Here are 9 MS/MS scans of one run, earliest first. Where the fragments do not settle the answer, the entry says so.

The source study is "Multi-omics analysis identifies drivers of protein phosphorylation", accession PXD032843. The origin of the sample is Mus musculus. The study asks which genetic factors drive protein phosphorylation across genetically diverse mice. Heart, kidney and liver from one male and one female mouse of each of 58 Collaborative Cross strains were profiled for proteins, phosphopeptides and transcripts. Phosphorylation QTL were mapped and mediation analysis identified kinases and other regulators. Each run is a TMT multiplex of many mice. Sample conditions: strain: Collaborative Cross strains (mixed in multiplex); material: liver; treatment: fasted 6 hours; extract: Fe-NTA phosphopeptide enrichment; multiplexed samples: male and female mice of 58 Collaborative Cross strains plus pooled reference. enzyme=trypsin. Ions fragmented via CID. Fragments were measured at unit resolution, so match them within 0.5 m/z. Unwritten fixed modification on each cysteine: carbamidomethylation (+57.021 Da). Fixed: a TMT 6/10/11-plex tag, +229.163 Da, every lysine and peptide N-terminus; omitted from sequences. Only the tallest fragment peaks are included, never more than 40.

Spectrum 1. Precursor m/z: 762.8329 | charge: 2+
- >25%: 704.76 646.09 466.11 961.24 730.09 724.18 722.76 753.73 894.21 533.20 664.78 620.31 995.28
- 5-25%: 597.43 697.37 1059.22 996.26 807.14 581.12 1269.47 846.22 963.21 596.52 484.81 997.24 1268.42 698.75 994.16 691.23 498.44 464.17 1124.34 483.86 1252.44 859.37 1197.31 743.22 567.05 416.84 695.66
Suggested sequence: SFS[+79.9663]SPEDYQR
ID confidence: 0.75
Also possible: SFSS[+79.9663]PEDYQR (0.20)
Marked peaks (best match): 464.17 (b2); 466.11 (y3); 533.20 (b3-98); 581.12 (y4); 620.31 (b4-98); 753.73 (parent-18^2); 807.14 (y6); 846.22 (b6-98); 894.21 (y7); 961.24 (b7-98); 963.21 (y8-98); 1059.22 (b7); 1124.34 (b8-98); 1252.44 (b9-98)

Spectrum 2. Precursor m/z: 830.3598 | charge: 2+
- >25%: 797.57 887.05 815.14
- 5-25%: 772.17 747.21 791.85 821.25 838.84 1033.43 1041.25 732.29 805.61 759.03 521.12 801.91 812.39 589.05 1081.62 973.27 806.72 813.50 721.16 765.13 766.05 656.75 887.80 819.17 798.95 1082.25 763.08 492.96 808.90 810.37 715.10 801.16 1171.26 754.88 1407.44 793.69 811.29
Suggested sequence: GSFPEPEES[+79.9663]SER
ID confidence: 0.60
Also possible: GSFPEPEESS[+79.9663]ER (0.30)
Marked peaks (best match): 492.96 (a3); 521.12 (b3); 589.05 (y5-98); 747.21 (b5); 815.14 (y7-98); 821.25 (parent-18^2); 973.27 (b7); 1041.25 (y9-98); 1171.26 (b9-98)

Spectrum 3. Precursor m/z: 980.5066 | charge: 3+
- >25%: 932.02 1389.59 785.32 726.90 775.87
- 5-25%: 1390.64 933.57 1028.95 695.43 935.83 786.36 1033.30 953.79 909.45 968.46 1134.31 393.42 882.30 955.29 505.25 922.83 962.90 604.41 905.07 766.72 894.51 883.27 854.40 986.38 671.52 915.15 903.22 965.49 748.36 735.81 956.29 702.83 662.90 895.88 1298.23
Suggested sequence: DKT[+79.9663]PVQSQQPSATTPSGADEK
ID confidence: 0.85
Also possible: DKTPVQS[+79.9663]QQPSATTPSGADEK (0.15)
Elemental formula: C113[13C]12H207N29[15N]3O46P
Marked peaks (best match): 393.42 (b3-98^2); 505.25 (y2); 604.41 (b6^2); 662.90 (b8-98^2); 695.43 (y12^2); 726.90 (b9-98^2); 748.36 (y5); 775.87 (b9^2); 785.32 (b3-98); 786.36 (b3-98+i); 854.40 (b12-98^2); 882.30 (b4-98); 894.51 (b12-18^2); 903.22 (b12^2); 905.07 (b13-98^2); 915.15 (y7-17); 932.02 (y7); 953.79 (b13^2); 955.29 (b14-98^2); 1028.95 (y18^2); 1033.30 (y8); 1134.31 (y9); 1298.23 (y20^2); 1389.59 (y12); 1390.64 (y12+i)

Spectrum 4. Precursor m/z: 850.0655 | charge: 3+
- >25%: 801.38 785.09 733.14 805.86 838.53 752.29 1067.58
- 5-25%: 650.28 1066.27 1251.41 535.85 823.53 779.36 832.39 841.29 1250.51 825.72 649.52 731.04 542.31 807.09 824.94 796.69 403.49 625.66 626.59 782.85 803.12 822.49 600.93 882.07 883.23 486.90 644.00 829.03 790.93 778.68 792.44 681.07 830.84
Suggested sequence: SRS[+79.9663]PS[+79.9663]PSPLPSPSPGSGPSAGPR
ID confidence: 0.45
Also possible: SRS[+79.9663]PSPS[+79.9663]PLPSPSPGSGPSAGPR (0.20); SRSPS[+79.9663]PS[+79.9663]PLPSPSPGSGPSAGPR (0.15); something else (0.20)
Marked peaks (best match): 403.49 (b5-98^2); 486.90 (y5); 600.93 (b9-98^2); 625.66 (y14^2); 649.52 (b9^2 or b10-98^2); 731.04 (y16^2); 733.14 (b11-18^2 or b11-17^2); 785.09 (y9); 882.07 (y10 or b14^2); 1066.27 (y12); 1067.58 (y22-98^2); 1250.51 (y14)

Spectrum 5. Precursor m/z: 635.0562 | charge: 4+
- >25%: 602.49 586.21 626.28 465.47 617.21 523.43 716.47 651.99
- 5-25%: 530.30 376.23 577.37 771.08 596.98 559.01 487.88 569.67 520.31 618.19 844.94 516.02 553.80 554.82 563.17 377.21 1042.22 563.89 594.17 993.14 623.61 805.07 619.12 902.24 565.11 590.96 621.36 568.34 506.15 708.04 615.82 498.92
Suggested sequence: GGS[+79.9663]S[+79.9663]GEELEDEEPVKK
ID confidence: 0.99
Elemental formula: C93[13C]12H174N21[15N]3O43P2
Marked peaks: 376.23 (y1); 465.47 (y4^2); 516.02 (y9^3); 553.80 (b8^2); 559.01 (y10^3); 651.99 (y7^2); 716.47 (y8^2 or y2-17); 805.07 (b12^2); 902.24 (y11^2); 993.14 (b7)

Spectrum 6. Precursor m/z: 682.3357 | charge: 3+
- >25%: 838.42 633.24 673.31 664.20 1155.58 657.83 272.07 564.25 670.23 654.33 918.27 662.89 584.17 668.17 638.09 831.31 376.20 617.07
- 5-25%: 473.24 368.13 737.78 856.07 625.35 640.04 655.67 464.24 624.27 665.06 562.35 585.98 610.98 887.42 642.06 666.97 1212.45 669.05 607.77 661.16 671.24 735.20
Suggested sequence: LEPVYSPAGS[+79.9663]PPPGDPR
ID confidence: 0.90
Elemental formula: C86[13C]4H139N21[15N]O30P
Marked peaks: 272.07 (y2); 368.13 (y7^2); 564.25 (y11^2); 607.77 (y12^2); 638.09 (y6); 640.04 (y13-98^2); 655.67 (b10^2 or b11-98^2); 668.17 (b4); 735.20 (y7); 831.31 (b5); 838.42 (b15-98^2); 887.42 (b15^2); 918.27 (b6); 1212.45 (b10-98)

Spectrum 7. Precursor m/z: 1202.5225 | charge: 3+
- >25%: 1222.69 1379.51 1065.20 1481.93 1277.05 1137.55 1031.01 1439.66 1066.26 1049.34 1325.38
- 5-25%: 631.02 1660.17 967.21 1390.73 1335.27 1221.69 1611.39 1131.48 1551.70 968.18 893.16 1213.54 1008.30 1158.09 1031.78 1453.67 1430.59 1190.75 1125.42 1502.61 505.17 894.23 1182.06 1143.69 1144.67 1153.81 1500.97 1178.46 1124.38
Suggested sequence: CDGS[+79.9663]PRTPPST[+79.9663]PPATANLSADDDFQNTDLR
ID confidence: 0.50
Also possible: CDGS[+79.9663]PRT[+79.9663]PPSTPPATANLSADDDFQNTDLR (0.15); CDGS[+79.9663]PRTPPS[+79.9663]TPPATANLSADDDFQNTDLR (0.10); something else (0.25)
Marked peaks (best match): 505.17 (b2); 1008.30 (y8); 1031.01 (y19^2); 1049.34 (b17^2); 1213.54 (y22^2); 1379.51 (y12-17); 1390.73 (y25^2); 1430.59 (b24^2); 1502.61 (b26-98^2 or y28-98^2); 1660.17 (b28^2)

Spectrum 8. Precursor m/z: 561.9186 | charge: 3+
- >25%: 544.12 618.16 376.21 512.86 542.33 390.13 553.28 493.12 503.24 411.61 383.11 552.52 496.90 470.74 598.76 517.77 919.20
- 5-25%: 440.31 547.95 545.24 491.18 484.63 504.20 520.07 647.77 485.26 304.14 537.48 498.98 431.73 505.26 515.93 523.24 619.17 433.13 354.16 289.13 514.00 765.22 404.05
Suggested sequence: TCS[+79.9663]FGGFDLTNR
ID confidence: 0.85
Also possible: T[+79.9663]CSFGGFDLTNR (0.15)
Elemental formula: C66[13C]4H108N18[15N]O25PS
Marked peaks (best match): 289.13 (y2); 383.11 (y6^2); 390.13 (y3); 411.61 (y7^2); 440.31 (y8^2); 484.63 (b7-98^2); 491.18 (b2); 503.24 (y4); 542.33 (b8-98^2); 598.76 (b9-98^2); 618.16 (y5); 619.17 (y5+i); 647.77 (b9^2); 765.22 (y6); 919.20 (b6)

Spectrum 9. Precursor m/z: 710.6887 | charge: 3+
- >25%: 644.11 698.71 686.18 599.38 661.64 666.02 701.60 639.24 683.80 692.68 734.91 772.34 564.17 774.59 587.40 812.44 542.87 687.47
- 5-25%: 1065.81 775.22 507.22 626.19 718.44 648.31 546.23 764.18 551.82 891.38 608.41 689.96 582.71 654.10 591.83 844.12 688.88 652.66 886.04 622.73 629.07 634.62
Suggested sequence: NMPSLSAAT[+79.9663]LASLGGTSSR
ID confidence: 0.60
Also possible: NMPSLS[+79.9663]AATLASLGGTSSR (0.25); something else (0.15)
Marked peaks (best match): 507.22 (y5); 542.87 (b9-98^2); 546.23 (y6-18); 551.82 (y12-98^2); 564.17 (y6); 582.71 (b9-18^2); 587.40 (y13-98^2); 591.83 (b9^2 or y12-18^2); 599.38 (b10-98^2); 639.24 (b10-18^2); 648.31 (b10^2); 683.80 (b11^2); 687.47 (y15-98^2); 718.44 (b12-18^2); 734.91 (b13-98^2); 764.18 (y8); 772.34 (b5); 812.44 (b14^2); 886.04 (b17-98^2); 891.38 (b16^2)